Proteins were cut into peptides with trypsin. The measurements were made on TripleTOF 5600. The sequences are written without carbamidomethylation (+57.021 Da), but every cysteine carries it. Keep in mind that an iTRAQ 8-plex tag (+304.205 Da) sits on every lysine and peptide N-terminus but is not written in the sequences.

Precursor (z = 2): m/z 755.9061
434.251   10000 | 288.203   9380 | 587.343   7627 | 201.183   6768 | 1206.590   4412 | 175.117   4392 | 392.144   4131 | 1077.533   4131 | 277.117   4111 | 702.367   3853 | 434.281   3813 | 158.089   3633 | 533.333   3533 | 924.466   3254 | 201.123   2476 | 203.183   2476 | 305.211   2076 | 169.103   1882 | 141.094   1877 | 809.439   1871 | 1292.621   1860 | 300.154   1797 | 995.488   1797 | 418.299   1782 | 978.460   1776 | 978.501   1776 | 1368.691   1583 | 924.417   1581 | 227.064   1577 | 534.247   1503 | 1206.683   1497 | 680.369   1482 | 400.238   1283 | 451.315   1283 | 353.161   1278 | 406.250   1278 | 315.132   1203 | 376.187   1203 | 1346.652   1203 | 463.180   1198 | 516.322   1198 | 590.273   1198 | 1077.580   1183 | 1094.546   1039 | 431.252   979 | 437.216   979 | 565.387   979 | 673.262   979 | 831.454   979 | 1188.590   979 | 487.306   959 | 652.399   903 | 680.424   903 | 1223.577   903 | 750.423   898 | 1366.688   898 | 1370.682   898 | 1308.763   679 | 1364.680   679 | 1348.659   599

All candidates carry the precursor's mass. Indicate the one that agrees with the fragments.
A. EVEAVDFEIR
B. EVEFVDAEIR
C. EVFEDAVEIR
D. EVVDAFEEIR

C. Count the b and y ions that match: 6 for A, 8 for B, 12 for C and 6 for D.

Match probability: 99%
Interpreted peaks:
y1	175.117
y2	288.203
internal AVE	300.154
intact tag	305.211
internal VFE	376.187
internal FED	392.144
b1	434.251
internal FEDA	463.180
y4	516.322
b2	533.333
y5	587.343
a3	652.399
y6	702.367
b4	809.439
b5	924.466
y8	978.501
b6	995.488
b7	1094.546